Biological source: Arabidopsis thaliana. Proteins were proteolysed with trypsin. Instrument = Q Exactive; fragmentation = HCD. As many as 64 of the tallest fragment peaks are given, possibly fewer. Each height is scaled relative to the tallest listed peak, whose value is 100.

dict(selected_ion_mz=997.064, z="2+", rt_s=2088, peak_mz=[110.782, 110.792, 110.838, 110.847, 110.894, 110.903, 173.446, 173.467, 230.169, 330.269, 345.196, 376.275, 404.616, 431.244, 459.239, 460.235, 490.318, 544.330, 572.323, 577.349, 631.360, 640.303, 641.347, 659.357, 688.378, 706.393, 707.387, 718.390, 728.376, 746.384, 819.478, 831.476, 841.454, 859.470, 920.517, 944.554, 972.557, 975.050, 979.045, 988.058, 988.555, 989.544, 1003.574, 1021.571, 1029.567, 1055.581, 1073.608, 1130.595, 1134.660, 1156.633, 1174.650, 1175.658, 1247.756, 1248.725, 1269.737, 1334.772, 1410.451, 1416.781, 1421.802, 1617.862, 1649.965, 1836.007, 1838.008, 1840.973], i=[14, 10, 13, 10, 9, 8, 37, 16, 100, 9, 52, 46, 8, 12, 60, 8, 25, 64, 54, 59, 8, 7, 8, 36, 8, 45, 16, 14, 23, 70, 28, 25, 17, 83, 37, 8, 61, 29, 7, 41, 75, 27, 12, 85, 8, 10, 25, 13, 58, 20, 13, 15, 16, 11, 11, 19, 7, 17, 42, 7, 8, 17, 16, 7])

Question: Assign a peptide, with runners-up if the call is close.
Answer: (tmt)-DNISSIITTIESNK(tmt) - very strong, 99%

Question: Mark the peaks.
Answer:
* 230.169 = tag ion
* 1021.571 = y7
* 859.470 = b6
* 988.555 = precursor-NH3++
* 746.384 = b5
* 544.330 = a3
* 972.557 = b7
* 459.239 = b2
* 577.349 = y3
* 1134.660 = y8
* 572.323 = b3
* 345.196 = b1
* 376.275 = y1
* 706.393 = y4
* 1421.802 = y11
* 988.058 = precursor-H2O++
* 920.517 = y6
* 659.357 = b4
* 819.478 = y5
* 831.476 = a6
* 1073.608 = b8
* 490.318 = y2
* 728.376 = b5-H2O
* 1156.633 = b9-H2O
* 1334.772 = y10
* 841.454 = b6-H2O
* 1416.781 = b11
* 1175.658 = b9 13C
* 718.390 = a5
* 1174.650 = b9
* 431.244 = a2
* 1269.737 = b10-H2O
* 1055.581 = b8-H2O
* 944.554 = a7
* 688.378 = y4-H2O
* 641.347 = b4-H2O
* 631.360 = a4
* 1617.862 = b13

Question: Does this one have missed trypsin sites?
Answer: No.

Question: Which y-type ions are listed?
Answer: y1, y2, y3, y4, y5, y6, y7, y8, y10 and y11.

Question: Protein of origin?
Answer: Eukaryotic translation initiation factor 3 subunit M (F14P3.15, Q8W4A0), residues 382 to 395.

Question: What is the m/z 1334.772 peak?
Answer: m/z: 1334.772 | Ion: y10 | Description: the last 10 residues (SIITTIESNK), charge 1+